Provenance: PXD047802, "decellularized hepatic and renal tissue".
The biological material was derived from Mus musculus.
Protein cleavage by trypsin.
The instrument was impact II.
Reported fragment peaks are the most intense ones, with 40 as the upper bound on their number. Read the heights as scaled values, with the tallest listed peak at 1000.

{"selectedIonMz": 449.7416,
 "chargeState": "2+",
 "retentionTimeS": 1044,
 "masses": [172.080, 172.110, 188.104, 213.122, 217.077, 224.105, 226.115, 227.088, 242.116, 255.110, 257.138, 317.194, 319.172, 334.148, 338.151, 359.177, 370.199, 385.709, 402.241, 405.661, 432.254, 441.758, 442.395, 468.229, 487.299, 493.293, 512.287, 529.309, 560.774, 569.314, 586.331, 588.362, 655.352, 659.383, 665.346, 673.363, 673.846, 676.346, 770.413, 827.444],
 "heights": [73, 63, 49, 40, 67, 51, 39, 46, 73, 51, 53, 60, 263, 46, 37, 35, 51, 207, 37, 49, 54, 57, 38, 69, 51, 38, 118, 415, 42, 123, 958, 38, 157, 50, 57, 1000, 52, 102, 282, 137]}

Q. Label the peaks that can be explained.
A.
- y3, 319.172
- y4, 432.254
- y5, 529.309
- y6, 586.331
- y7, 673.363
- y8, 770.413
- y8++, 385.709
- y9, 827.444
- b3, 226.115
- y5-NH3, 512.287
- y6-NH3, 569.314
- y7-H2O, 655.352
- GPS internal, 242.116

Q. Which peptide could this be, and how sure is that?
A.
#1 AGPSGPIGSR, probability 99%

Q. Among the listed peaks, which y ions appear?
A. y3, y4, y5, y6, y7, y8 and y9.

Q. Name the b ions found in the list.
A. b3.